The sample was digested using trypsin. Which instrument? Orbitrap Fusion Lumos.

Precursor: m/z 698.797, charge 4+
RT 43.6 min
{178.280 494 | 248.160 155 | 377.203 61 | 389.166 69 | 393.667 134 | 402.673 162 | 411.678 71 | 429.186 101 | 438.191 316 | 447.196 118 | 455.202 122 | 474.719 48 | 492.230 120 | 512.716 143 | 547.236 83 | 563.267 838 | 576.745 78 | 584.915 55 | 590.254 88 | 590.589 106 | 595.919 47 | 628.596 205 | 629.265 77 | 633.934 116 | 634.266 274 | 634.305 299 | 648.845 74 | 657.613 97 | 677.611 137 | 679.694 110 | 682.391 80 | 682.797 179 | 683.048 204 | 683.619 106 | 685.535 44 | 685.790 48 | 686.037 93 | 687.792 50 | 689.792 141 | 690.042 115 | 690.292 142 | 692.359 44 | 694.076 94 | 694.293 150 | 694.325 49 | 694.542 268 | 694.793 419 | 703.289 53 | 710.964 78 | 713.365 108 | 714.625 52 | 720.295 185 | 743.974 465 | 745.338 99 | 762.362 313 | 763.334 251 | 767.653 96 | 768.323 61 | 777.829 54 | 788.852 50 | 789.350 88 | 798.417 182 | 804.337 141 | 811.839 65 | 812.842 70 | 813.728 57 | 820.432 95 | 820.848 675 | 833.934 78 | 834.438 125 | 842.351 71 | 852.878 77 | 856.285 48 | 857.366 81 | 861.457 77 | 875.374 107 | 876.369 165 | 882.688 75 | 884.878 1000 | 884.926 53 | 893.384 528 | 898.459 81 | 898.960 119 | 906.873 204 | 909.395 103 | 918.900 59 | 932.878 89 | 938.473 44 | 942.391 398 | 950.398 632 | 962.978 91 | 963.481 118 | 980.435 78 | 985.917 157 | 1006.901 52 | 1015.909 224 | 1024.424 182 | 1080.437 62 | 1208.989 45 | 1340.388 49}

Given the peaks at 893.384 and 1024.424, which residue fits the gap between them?
It works out to 131.040, which fits methionine (M) (residue mass 131.040).

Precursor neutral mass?
The calculation (m/z − 1.00728) × 4 returns 2791.159 Da.

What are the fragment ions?
248.160 [y2 +TK]; 377.203 [y3 +E]; 492.230 [y4 +D]; 563.267 [y5 +A]; 634.305 [y6 +A]; 762.362 [y7 +Q]; 909.395 [y8 +M(+15.99)]; 455.202 [y8^2]; 980.435 [y9 +A]; 763.334 [y13^2]; 820.848 [y14^2 +D]; 884.878 [y15^2 +Q]; 590.254 [y15^3]; 950.398 [y16^2 +M]; 633.934 [y16^3]; 985.917 [y17^2 +A]; 657.613 [y17^3]; 547.236 [b5]; 634.266 [b6 +S]; 411.678 [b8^2 +ST]; 893.384 [b9 +A]; 447.196 [b9^2]; 1024.424 [b10 +M]; 512.716 [b10^2]; 576.745 [b11^2 +Q]; 777.829 [b14^2 +DMR]; 842.351 [b15^2 +E]; 906.873 [b16^2 +E]; 942.391 [b17^2 +A]; 628.596 [b17^3]; 1015.909 [b18^2 +M(+15.99)]; 677.611 [b18^3]; 720.295 [b19^3 +Q]; 743.974 [b20^3 +A]; 767.653 [b21^3 +A]; 882.688 [b24^3 +DET]; 745.338 [y7-NH3]; 788.852 [y14-CH4SO^2]; 811.839 [y14-H2O^2]; 852.878 [y15-CH4SO^2]; 703.289 [b7-H2O]; 804.337 [b8-H2O]; 402.673 [b8-H2O^2]; 875.374 [b9-H2O]; 438.191 [b9-H2O^2]; 1006.901 [b18-H2O^2]; 682.797 [precursor-CH4SO^4]; 694.293 [precursor-H2O^4]; 694.542 [precursor-NH3^4]; 590.589 [y15^3 M+1]; 683.048 [precursor-CH4SO^4 M+1]; 694.793 [precursor-NH3^4 M+1]; 789.350 [y14-CH4SO^2 M+1]

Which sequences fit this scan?
* SDKTDSSTAMQDMREEAM(+15.99)QAADETK [99%]

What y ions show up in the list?
y2, y3, y4, y5, y6, y7, y8, y9, y13, y14, y15, y16 and y17.

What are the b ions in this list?
b5, b6, b8, b9, b10, b11, b14, b15, b16, b17, b18, b19, b20, b21 and b24.